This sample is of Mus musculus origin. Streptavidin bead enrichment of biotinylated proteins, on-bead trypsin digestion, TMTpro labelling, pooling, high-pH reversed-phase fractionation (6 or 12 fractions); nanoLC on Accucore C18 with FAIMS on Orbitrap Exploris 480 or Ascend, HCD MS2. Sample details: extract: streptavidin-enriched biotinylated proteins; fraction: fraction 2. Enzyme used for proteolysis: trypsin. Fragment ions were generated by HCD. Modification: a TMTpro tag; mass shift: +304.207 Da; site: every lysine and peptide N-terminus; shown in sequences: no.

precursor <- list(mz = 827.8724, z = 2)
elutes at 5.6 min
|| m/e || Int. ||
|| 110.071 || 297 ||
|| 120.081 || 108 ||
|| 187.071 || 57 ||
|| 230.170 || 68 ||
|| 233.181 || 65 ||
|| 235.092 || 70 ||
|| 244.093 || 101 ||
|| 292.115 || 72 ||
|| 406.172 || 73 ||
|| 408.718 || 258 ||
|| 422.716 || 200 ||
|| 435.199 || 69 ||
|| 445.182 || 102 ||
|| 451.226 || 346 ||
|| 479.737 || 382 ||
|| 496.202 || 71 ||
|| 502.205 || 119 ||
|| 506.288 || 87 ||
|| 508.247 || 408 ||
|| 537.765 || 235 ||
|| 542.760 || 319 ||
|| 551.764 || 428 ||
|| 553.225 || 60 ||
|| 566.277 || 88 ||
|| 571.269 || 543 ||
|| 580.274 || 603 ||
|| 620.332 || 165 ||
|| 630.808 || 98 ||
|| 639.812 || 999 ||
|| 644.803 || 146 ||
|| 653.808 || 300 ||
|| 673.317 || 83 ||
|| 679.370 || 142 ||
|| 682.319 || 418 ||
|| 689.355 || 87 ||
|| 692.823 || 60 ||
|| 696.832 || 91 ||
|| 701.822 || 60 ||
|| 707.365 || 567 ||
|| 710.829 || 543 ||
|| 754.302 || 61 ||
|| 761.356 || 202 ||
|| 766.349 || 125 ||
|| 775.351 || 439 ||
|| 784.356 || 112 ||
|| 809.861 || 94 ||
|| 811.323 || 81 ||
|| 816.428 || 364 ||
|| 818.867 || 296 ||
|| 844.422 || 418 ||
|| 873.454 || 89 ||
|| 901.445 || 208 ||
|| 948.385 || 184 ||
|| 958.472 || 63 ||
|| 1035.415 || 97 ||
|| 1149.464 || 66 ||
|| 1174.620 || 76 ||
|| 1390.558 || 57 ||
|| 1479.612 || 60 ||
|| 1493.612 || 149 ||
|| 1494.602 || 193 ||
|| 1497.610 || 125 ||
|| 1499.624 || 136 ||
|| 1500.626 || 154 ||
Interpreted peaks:
  235.092 y2+
  292.115 y3+
  496.202 y5+
  553.225 y6+
  754.302 y9+
  811.323 y10+
  948.385 y11+
  1035.415 y12+
  1149.464 y14+
  506.288 b3+
  620.332 b5+
  707.365 b6+
  844.422 b7+
  901.445 b8+
  451.226 b8++
  958.472 b9+
  479.737 b9++
  508.247 b10++
  551.764 b11++
  580.274 b12++
  653.808 b13++
  682.319 b14++
  710.829 b15++
  775.351 b16++
  689.355 b6-H2O+
  542.760 b11-H2O++
  571.269 b12-H2O++
  644.803 b13-H2O++
  673.317 b14-H2O++
  701.822 b15-H2O++
  766.349 b16-H2O++
  679.370 a6+
  816.428 a7+
  873.454 a8+
  818.867 prec-H2O++
  187.071 int GE
  244.093 int GGE
  110.071 Imm-H
  120.081 Imm-F
Possible identities:
1. GGSGGSHGGGSGFGGES (confidence 99%)
Calculated mass: 1653.7304 Da | Share of listed intensity explained: 70% | Backbone bonds with an ion: 13 of 16 | Taxon: Homo sapiens